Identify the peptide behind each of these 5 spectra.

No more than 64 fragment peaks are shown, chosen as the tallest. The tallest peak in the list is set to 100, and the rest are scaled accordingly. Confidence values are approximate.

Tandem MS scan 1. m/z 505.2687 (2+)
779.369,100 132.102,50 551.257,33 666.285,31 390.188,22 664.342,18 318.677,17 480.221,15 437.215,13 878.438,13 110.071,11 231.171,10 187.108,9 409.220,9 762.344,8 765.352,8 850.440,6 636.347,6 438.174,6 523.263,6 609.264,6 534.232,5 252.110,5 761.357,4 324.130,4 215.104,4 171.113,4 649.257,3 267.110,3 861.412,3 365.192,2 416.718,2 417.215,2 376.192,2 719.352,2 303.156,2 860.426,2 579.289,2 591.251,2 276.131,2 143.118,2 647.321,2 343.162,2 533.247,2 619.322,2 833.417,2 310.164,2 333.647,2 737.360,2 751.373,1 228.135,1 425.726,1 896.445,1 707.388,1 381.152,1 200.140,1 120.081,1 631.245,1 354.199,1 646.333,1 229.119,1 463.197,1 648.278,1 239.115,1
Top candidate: LGEHNIDVL (99%)
Modified residues: none; Molecular formula: C44H72N12O15; Matched intensity: 81%; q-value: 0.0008; Protein match: Trypsin (P00761); Species: Sus scrofa
Fragment ions: 132.102 [y1] | 231.171 [y2] | 896.445 [y8] | 171.113 [b2] | 437.215 [b4] | 551.257 [b5] | 276.131 [b5^2+] | 664.342 [b6] | 779.369 [b7] | 390.188 [b7^2+] | 878.438 [b8] | 533.247 [b5-H2O] | 534.232 [b5-NH3] | 646.333 [b6-H2O] | 647.321 [b6-NH3] | 761.357 [b7-H2O] | 762.344 [b7-NH3] | 860.426 [b8-H2O] | 861.412 [b8-NH3] | 143.118 [a2] | 409.220 [a4] | 523.263 [a5] | 636.347 [a6] | 751.373 [a7] | 850.440 [a8] | 187.108 [int DV-CO] | 200.140 [int NI-CO] | 215.104 [int DV] | 228.135 [int NI] | 229.119 [int ID] | 239.115 [int EH-CO] | 252.110 [int HN] | 267.110 [int EH] | 324.130 [int GEH] | 343.162 [int NID] | 365.192 [int HNI] | 381.152 [int EHN] | 438.174 [int GEHN] | 480.221 [int HNID] | 110.071 [imm(H)]

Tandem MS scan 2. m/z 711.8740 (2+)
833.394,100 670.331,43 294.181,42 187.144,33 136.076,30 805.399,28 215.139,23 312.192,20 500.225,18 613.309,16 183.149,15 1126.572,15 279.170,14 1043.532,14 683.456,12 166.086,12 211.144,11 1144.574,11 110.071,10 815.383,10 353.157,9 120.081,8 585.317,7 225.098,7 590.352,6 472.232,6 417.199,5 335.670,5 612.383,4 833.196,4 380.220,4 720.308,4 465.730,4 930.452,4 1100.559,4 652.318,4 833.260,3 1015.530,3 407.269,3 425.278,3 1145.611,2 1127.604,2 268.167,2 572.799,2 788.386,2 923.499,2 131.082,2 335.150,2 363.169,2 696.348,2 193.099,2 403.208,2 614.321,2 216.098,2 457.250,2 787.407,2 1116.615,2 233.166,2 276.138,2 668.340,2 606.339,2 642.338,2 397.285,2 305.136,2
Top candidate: HSQFIGYPITLF (99%)
Modified residues: none; Molecular formula: C70H99N15O17; Matched intensity: 88%; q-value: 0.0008
Fragment ions: 166.086 [y1] | 279.170 [y2] | 380.220 [y3] | 590.352 [y5] | 225.098 [b2] | 353.157 [b3] | 500.225 [b4] | 613.309 [b5] | 670.331 [b6] | 335.670 [b6^2+] | 833.394 [b7] | 417.199 [b7^2+] | 930.452 [b8] | 465.730 [b8^2+] | 1043.532 [b9] | 1144.574 [b10] | 572.799 [b10^2+] | 335.150 [b3-H2O] | 652.318 [b6-H2O] | 815.383 [b7-H2O] | 1126.572 [b10-H2O] | 472.232 [a4] | 585.317 [a5] | 642.338 [a6] | 805.399 [a7] | 1015.530 [a9] | 183.149 [int PI-CO] | 187.144 [int IT-CO] | 211.144 [int PI] | 215.139 [int IT] | 216.098 [int SQ] | 294.181 [int PIT-H2O] | 312.192 [int PIT] | 363.169 [int SQF] | 425.278 [int PITL] | 110.071 [imm(H)] | 120.081 [imm(F)] | 136.076 [imm(Y)]

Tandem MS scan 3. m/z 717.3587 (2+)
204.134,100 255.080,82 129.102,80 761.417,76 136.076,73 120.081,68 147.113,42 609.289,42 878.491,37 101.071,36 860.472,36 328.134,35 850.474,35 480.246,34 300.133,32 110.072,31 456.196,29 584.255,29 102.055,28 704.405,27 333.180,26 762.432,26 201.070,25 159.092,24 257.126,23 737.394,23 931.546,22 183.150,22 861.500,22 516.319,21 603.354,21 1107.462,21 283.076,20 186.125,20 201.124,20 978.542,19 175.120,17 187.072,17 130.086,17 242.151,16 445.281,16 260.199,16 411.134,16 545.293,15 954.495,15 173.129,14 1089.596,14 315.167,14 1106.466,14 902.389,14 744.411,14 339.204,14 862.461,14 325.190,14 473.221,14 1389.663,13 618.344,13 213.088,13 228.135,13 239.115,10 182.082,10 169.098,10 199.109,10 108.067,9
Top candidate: C[+125.0477]VQQLKEFEGK (90%)
Fragment ions: 147.113 [y1] | 204.134 [y2] | 333.180 [y3] | 480.246 [y4] | 609.289 [y5] | 737.394 [y6] | 850.474 [y7] | 978.542 [y8] | 328.134 [b2] | 456.196 [b3] | 584.255 [b4] | 954.495 [b7] | 129.102 [y1-H2O] | 130.086 [y1-NH3] | 186.125 [y2-H2O] | 315.167 [y3-H2O] | 545.293 [y9-NH3^2+] | 201.070 [a1] | 300.133 [a2] | 101.071 [imm(Q)] | 102.055 [imm(E)] | 120.081 [imm(F)]

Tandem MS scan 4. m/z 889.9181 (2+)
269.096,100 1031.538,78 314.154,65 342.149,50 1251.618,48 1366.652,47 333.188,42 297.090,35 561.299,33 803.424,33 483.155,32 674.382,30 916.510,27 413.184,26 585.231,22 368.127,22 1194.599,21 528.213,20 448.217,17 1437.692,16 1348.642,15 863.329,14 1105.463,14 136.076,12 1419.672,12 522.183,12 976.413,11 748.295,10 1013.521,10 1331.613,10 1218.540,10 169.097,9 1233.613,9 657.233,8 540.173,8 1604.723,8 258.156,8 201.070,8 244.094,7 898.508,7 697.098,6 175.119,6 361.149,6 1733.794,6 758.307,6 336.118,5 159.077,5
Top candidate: C[+125.0477]LADGYDLEILDGTR (90%)
Protein match: Double-stranded RNA-specific adenosine deaminase (ADAR, P55265); Species: Homo sapiens
Fragment ions: 175.119 [y1] | 333.188 [y3] | 448.217 [y4] | 561.299 [y5] | 674.382 [y6] | 803.424 [y7] | 916.510 [y8] | 1031.538 [y9] | 1194.599 [y10] | 1251.618 [y11] | 1366.652 [y12] | 1437.692 [y13] | 342.149 [b2] | 413.184 [b3] | 528.213 [b4] | 585.231 [b5] | 748.295 [b6] | 863.329 [b7] | 976.413 [b8] | 1105.463 [b9] | 1218.540 [b10] | 1331.613 [b11] | 1604.723 [b14] | 258.156 [y2-H2O] | 898.508 [y8-H2O] | 1013.521 [y9-H2O] | 1233.613 [y11-H2O] | 1348.642 [y12-H2O] | 1419.672 [y13-H2O] | 201.070 [a1] | 314.154 [a2] | 159.077 [int GT] | 244.094 [int ADG] | 336.118 [int DGY] | 136.076 [imm(Y)]

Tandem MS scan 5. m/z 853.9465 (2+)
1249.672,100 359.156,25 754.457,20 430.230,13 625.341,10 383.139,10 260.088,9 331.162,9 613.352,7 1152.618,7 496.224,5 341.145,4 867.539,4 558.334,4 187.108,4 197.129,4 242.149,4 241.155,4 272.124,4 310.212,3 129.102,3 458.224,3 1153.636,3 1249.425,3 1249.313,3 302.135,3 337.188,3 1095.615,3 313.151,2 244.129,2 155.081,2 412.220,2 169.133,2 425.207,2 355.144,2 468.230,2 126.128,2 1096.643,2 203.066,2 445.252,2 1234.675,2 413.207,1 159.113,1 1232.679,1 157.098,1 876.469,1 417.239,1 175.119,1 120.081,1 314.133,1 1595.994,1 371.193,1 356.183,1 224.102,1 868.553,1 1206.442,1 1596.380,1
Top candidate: VSDGVPGC[+125.0477]LPVLAAAGR (90%)
Protein match: Methionine--tRNA ligase, cytoplasmic (MARS1, P56192); Species: Homo sapiens
Fragment ions: 175.119 [y1] | 445.252 [y5] | 558.334 [y6] | 754.457 [y8] | 867.539 [y9] | 1152.618 [y11] | 1249.672 [y12] | 625.341 [y12^2+] | 187.108 [b2] | 302.135 [b3] | 359.156 [b4] | 458.224 [b5] | 341.145 [b4-H2O] | 159.113 [a2] | 331.162 [a4] | 430.230 [a5] | 129.102 [int GV-CO] | 155.081 [int PG] | 157.098 [int GV] | 169.133 [int VP-CO] | 197.129 [int VP] | 203.066 [int SD] | 260.088 [int SDG] | 272.124 [int DGV] | 310.212 [int LPV] | 383.139 [int PGC[+125.0477]] | 496.224 [int PGC[+125.0477]L]

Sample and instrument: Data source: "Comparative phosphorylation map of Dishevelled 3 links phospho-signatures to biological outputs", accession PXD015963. The sample originates from Homo sapiens. Digested with trypsin. Spectra were recorded on LTQ Orbitrap Elite using HCD fragmentation.